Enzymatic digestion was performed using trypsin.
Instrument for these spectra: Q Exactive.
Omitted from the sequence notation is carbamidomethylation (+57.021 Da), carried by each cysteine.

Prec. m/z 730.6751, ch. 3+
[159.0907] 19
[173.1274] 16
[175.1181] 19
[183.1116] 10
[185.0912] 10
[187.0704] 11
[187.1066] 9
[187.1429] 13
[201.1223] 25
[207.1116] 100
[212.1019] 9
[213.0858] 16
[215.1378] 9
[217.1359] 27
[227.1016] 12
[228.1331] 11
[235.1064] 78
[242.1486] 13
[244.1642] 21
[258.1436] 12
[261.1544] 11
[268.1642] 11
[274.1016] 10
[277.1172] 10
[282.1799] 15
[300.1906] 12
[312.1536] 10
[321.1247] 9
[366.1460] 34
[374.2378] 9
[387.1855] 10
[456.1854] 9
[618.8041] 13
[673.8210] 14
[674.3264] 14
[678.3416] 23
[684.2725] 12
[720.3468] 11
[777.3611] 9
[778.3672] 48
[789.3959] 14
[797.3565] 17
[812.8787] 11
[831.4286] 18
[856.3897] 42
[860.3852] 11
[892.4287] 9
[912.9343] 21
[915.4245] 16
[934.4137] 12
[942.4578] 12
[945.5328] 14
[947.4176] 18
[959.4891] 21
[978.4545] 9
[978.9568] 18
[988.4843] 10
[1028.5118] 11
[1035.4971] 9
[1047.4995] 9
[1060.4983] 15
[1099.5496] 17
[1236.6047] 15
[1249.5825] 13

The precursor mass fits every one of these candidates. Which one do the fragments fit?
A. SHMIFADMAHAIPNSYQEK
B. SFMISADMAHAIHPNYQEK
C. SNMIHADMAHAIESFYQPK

Best fit: B
b and y ions with a match: 0 for A, 13 for B and 1 for C.

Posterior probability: 0.99
Peak assignments: {"207.1116": "a2+", "235.1064": "b2+", "778.3672": "y6+", "856.3897": "y15++", "366.1460": "b3+", "201.1223": "internal IS", "912.9343": "y16++", "978.9568": "y17++ 13C", "1099.5496": "y9+", "915.4245": "y7+", "173.1274": "internal IS-CO", "1236.6047": "y10+", "618.8041": "y10++", "258.1436": "y2-H2O+", "812.8787": "y14++", "1028.5118": "y8+", "187.0704": "internal AD", "183.1116": "internal IS-H2O", "387.1855": "y3-NH3+", "274.1016": "internal SAD", "978.4545": "y17++", "212.1019": "internal PN", "777.3611": "y13++"}